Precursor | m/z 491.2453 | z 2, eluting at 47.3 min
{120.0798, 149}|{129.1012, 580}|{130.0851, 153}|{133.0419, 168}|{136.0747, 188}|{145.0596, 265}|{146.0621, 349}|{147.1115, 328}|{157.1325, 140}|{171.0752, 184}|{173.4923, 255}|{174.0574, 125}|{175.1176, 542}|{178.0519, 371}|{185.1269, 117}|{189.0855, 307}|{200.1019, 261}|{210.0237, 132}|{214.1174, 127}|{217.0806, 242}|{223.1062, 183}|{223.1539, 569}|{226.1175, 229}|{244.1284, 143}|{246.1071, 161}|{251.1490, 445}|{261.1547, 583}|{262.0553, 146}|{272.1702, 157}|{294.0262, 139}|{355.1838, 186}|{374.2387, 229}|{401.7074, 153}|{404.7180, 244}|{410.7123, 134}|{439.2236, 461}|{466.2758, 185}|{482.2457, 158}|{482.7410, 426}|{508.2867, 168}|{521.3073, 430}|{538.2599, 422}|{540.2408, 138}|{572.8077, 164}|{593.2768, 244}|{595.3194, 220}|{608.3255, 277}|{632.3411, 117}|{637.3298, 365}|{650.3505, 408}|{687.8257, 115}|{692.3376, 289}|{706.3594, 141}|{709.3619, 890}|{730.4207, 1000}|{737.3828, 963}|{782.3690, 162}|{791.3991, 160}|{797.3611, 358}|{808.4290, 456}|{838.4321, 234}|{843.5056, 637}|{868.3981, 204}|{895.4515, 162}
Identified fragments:
175.1176: y1 +R
466.2758: y3 +YK
595.3194: y4 +E
709.3619: y5 +N
355.1838: y5++
808.4290: y6 +V
404.7180: y6++
174.0574: b1 +(ac)-M
692.3376: y5-NH3
791.3991: y6-NH3
146.0621: a1
136.0747: imm(Y)
Candidate: (ac)-MVNEYKR, probability 99%
Theoretical neutral mass: 980.4750 Da; Precursor error: +1.1 ppm; Explained intensity: 21%; Bond coverage: 5 of 6; Precursor neutral mass: 980.476 Da; Order taken from the database: Y5-K6
Probable co-eluting peptide: SGTSEFLNK (2+), giving b2 145.0596, y1 147.1115, b3 246.1071, y2 261.1547, y3 374.2387, y4 521.3073, y5 650.3505, y6 737.3828, y7 838.4321, y8 895.4515

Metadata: Sample from Mus musculus. Cells lysed in 4% sodium deoxycholate, reduced with DTT, alkylated with iodoacetamide, trypsin digested overnight, SDC removed by TFA precipitation, desalted on Oasis HLB µElution plate; LC-MS/MS on Orbitrap Fusion Lumos. Peptides were produced with trypsin as the protease. The spectra come from Orbitrap Fusion Lumos, and fragmentation was by HCD.